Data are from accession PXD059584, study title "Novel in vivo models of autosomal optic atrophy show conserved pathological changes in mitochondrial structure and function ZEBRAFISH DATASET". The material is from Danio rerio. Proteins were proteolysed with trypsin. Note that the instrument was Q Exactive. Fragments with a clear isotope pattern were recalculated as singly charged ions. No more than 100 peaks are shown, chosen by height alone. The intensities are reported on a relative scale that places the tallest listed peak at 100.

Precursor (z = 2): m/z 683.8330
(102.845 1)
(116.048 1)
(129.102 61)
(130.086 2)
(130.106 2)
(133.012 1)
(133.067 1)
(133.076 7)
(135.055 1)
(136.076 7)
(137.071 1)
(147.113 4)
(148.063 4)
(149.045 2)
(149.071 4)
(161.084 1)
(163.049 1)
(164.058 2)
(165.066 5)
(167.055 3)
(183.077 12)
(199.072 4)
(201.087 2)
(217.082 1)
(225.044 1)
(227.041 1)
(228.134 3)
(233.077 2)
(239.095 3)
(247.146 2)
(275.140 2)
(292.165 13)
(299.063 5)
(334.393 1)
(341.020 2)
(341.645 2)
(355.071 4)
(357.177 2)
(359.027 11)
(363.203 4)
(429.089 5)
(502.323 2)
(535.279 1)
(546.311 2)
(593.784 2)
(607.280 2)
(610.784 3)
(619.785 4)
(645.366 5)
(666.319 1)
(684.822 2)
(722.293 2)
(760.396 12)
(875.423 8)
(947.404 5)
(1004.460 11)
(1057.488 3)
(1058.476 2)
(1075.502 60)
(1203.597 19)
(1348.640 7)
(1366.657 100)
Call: YKAEDDVQRDK (confidence 0.99)
Molecular formula: C57H91N17O22
Mass error: -0.7 ppm
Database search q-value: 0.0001
Protein match: Heat shock cognate 71 kDa protein (hspa8, Q90473)
Protein's organism: Danio rerio
Order not fixed by the main ion series: V7-D10
Labelled peaks: y1 at 147.113; y5 at 645.366; y6 at 760.396; y7 at 875.423; y8 at 1004.460; y9 at 1075.502; y10 at 1203.597; b2 at 292.165; b3 at 363.203; b5 at 607.280; b6 at 722.293; b10(2+) at 610.784; y1-H2O at 129.102; y1-NH3 at 130.086; y9-H2O at 1057.488; y9-NH3 at 1058.476; y10-NH3(2+) at 593.784; b2-NH3 at 275.140; precursor at 1366.657; immonium Y at 136.076; y1-H2O isotope at 130.106